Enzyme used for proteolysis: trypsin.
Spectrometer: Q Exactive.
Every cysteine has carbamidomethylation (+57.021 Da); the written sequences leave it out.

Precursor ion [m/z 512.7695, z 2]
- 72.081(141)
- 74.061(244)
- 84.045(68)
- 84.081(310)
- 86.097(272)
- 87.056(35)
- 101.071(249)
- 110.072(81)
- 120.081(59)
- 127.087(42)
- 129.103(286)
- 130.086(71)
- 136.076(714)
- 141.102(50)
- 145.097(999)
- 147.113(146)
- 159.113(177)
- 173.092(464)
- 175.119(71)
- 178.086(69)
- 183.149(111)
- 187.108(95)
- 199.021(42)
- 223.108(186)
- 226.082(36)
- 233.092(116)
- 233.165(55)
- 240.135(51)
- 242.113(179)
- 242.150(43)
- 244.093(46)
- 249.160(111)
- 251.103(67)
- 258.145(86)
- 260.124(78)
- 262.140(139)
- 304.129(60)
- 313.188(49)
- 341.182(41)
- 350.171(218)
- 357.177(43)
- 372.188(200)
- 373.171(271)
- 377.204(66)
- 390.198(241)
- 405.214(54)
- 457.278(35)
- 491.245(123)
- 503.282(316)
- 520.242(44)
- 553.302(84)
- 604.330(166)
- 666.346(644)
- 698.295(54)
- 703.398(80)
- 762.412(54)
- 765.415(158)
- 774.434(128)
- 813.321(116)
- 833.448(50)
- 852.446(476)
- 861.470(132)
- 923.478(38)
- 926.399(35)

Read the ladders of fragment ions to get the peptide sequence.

The precursor, m/z 512.7695 with charge state 2+, has neutral mass 1023.524 Da.

Reading from the C-terminal end, the y series starts at water plus a proton (19.018):
y1 147.113: +128.095 = K
y2 262.140: +115.027 = D
y3 390.198: +128.058 = Q
y4 503.282: +113.084 = L/I
y5 666.346: +163.064 = Y
y6 765.415: +99.069 = V
y7 852.446: +87.031 = S
y8 923.478: +71.032 = A
Subtract the last y ion from the whole peptide (MH+): 101.05 = T

b series read N-terminus first; origin at a proton (1.007):
b2 173.092: +172.085 = a gap that may be A + T (this step gives no order)
b3 260.124: +87.032 = S

Sequence matched: TASVYIQDK (theoretical mass 1023.524 Da). Note that the steps do not separate L from I.

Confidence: high
Fragment annotation: 147.113 (y1); 262.140 (y2); 390.198 (y3); 503.282 (y4); 666.346 (y5); 765.415 (y6); 852.446 (y7); 923.478 (y8); 173.092 (b2); 260.124 (b3); 129.103 (y1-H2O); 130.086 (y1-NH3); 372.188 (y3-H2O); 373.171 (y3-NH3); 242.113 (b3-H2O); 341.182 (b4-H2O); 74.061 (a1); 145.097 (a2); 159.113 (int SV-CO); 187.108 (int SV); 240.135 (int ASV-H2O); 242.150 (int IQ); 244.093 (int QD); 258.145 (int ASV); 350.171 (int SVY); 357.177 (int IQD); 405.214 (int YIQ); 520.242 (int YIQD); 72.081 (immonium V); 84.045 (immonium Q-NH3); 84.081 (immonium K-NH3); 86.097 (immonium L/I); 101.071 (immonium Q); 136.076 (immonium Y)